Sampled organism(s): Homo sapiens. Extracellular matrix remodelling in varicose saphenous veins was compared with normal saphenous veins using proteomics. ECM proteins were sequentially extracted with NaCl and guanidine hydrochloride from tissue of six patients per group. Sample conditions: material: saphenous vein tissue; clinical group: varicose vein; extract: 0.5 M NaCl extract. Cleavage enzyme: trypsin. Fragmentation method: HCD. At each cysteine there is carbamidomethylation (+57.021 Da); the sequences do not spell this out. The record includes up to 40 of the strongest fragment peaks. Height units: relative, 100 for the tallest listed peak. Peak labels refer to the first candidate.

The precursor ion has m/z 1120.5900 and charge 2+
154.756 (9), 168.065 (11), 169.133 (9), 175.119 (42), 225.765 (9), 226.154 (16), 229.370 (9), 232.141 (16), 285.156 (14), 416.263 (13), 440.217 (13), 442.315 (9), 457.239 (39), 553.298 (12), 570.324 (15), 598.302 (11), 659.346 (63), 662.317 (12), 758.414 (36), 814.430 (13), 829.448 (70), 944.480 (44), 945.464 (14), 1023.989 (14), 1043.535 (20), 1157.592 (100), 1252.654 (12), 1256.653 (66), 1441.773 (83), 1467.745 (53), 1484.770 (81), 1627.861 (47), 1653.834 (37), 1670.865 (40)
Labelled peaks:
175.119  y(1)
232.141  y(2)
416.263  y(4)
659.346  y(7)
758.414  y(8)
829.448  y(9)
944.480  y(10)
1043.535  y(11)
1157.592  y(12)
1256.653  y(13)
1484.770  y(15)
1670.865  y(16)
457.239  b(5)
570.324  b(6)
1467.745  y(15)-NH3
1653.834  y(16)-NH3
440.217  b(5)-NH3
553.298  b(6)-NH3
285.156  internal-AVN
Candidates:
1) TAVNALWGK[Carbamyl]VNVDAVGGEALGR	firm, 99%
Modifications: carbamylation on K9 | Mass error: -2.4 ppm | Bonds covered: 13 of 21 | From protein: Hemoglobin subunit delta (HBD, P02042) | Location: 10-31 | Precursor neutral mass: 2239.165 Da | Residues whose order the peaks leave open: T1-A5, G8-K9, G16-E18, A19-L20